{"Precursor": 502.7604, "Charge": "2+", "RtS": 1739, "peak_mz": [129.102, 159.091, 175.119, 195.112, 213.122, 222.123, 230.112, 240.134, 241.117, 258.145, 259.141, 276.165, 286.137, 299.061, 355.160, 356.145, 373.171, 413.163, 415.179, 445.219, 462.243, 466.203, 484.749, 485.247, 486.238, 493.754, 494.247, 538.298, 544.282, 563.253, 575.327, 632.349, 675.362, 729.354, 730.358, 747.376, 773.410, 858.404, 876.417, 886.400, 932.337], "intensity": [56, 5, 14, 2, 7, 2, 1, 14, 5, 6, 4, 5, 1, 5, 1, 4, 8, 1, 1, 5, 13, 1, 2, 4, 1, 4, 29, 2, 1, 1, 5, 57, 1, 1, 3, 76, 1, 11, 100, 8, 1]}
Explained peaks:
m/z 175.119: y1 +R
m/z 276.165: y2 +T
m/z 462.243: y3 +W
m/z 575.327: y4 +L
m/z 632.349: y5 +G
m/z 747.376: y6 +D
m/z 876.417: y7 +E
m/z 258.145: b2 +KE
m/z 373.171: b3 +D
m/z 729.354: b6 +GLW
m/z 259.141: y2-NH3
m/z 445.219: y3-NH3
m/z 858.404: y7-H2O
m/z 240.134: b2-H2O
m/z 241.117: b2-NH3
m/z 355.160: b3-H2O
m/z 356.145: b3-NH3
m/z 413.163: b4-NH3
m/z 493.754: p-H2O++
m/z 494.247: p-NH3++
m/z 286.137: internal DGL
m/z 415.179: internal EDGL
m/z 159.091: imm. W
Peptide matches:
#1 KEDGLWTR (prob. 0.99)
Mods: none
Chemical formula: C44H69N13O14
Calculated monoisotopic mass: 1003.5087 Da
Error: -2.4 ppm
Intensity explained: 79%
From protein: LBH domain-containing protein 1 (LBHD1, Q9BQE6)
Protein's organism: Homo sapiens
Observed mass: 1003.506 Da
Stretches of unproven order: none

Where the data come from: Sample organism: Homo sapiens. Fragmentation mode: HCD.